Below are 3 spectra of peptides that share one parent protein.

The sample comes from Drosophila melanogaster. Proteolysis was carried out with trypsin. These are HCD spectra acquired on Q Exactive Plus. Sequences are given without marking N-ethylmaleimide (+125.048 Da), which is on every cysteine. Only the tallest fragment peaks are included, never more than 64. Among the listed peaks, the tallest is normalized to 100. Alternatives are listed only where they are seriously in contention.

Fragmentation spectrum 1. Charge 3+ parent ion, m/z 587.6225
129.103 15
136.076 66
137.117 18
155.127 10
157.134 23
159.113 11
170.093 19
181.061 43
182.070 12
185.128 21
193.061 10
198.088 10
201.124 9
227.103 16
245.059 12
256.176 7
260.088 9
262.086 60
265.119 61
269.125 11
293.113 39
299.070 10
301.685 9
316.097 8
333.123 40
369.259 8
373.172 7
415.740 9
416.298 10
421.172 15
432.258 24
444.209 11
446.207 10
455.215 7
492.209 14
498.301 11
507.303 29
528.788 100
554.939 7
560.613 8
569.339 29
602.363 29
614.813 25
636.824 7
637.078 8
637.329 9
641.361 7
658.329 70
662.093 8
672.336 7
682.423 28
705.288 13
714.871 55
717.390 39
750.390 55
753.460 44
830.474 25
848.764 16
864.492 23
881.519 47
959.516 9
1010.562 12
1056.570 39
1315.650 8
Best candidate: NM[+15.9949]ALSGDPELDGEIRK (99%)
Peak labels: 528.79 = y(9)++, 658.33 = y(12)++, 262.09 = b(2)+, 750.39 = y(14)++, 714.87 = y(13)++, 333.12 = b(3)+, 1056.57 = y(9)+, 717.39 = y(6)+, 602.36 = y(5)+, 614.81 = y(11)++, 830.47 = y(7)+, 157.13 = internal-AL-CO, 185.13 = internal-AL, 227.10 = internal-PE, 129.10 = y(1)-H2O+, 705.29 = b(7)+, 245.06 = b(2)-NH3+, 269.13 = b(3)-CH4SO+, 446.21 = b(4)+, 416.30 = y(3)+, 198.09 = b(2)-CH4SO+, 260.09 = internal-SGD, 201.12 = internal-LS, 415.74 = y(7)++, 301.69 = y(5)++, 959.52 = y(8)+, 316.10 = b(3)-NH3+, 1315.65 = y(12)+, 455.22 = internal-DPEL, 373.17 = internal-LSGD

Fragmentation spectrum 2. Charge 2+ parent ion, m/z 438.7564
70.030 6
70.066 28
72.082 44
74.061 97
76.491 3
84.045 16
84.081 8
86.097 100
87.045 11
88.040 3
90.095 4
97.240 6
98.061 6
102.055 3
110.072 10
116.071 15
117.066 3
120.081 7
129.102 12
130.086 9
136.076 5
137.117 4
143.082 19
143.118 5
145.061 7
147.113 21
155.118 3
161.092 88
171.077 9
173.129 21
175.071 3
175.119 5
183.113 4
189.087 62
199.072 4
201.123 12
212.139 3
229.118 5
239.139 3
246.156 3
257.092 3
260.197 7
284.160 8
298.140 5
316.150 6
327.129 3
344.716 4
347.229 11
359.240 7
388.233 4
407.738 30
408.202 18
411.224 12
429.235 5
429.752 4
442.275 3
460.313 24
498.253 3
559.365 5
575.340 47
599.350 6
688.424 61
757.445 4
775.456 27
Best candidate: TSLDLSIK (99%)
Peak labels: 86.10 = Imm-L/I, 74.06 = a(1)+, 161.09 = a(2)+, 189.09 = b(2)+, 688.42 = y(6)+, 575.34 = y(5)+, 775.46 = y(7)+, 460.31 = y(4)+, 173.13 = internal-SL-CO, 147.11 = y(1)+, 201.12 = internal-SL, 129.10 = y(1)-H2O+, 347.23 = y(3)+, 171.08 = b(2)-H2O+, 130.09 = y(1)-NH3+, 84.08 = Imm-K-NH3, 284.16 = b(3)-H2O+, 260.20 = y(2)+, 316.15 = internal-SLD, 429.24 = internal-SLDL, 229.12 = internal-LD, 298.14 = internal-SLD-H2O, 429.75 = prec-H2O++, 344.72 = y(6)++, 388.23 = y(7)++, 183.11 = internal-SL-H2O, 757.45 = y(7)-H2O+, 88.04 = Imm-D

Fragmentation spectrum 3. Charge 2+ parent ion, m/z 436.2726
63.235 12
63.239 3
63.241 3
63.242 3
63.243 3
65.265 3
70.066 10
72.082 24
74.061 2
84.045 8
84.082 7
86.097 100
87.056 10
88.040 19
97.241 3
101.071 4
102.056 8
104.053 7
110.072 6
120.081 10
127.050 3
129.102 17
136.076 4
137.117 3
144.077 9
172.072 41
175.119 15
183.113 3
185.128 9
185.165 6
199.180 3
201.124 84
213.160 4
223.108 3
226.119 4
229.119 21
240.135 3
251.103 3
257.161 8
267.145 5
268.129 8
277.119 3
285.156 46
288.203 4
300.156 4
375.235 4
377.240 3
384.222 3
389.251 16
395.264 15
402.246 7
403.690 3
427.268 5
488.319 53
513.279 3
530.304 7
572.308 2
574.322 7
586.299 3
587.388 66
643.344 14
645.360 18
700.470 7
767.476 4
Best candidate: NGLVVTLR (99%)
Peak labels: 86.10 = Imm-L/I, 201.12 = internal-VT, 587.39 = y(5)+, 488.32 = y(4)+, 285.16 = b(3)+, 172.07 = b(2)+, 72.08 = Imm-V, 389.25 = y(3)+, 175.12 = y(1)+, 87.06 = a(1)+, 144.08 = a(2)+, 268.13 = b(3)-NH3+, 257.16 = a(3)+, 700.47 = y(6)+, 185.17 = internal-LV-CO, 427.27 = prec-H2O++, 267.15 = b(3)-H2O+, 288.20 = y(2)+, 213.16 = internal-LV, 384.22 = b(4)+, 183.11 = internal-VT-H2O, 74.06 = Imm-T

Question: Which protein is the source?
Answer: AT28824p (Pgm2a, Q86NU8).

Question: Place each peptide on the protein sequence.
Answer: NMALSGDPELDGEIRK (33-48), TSLDLSIK (327-334), NGLVVTLR (581-588).

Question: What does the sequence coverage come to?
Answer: 32 of 642 residues covered (5%).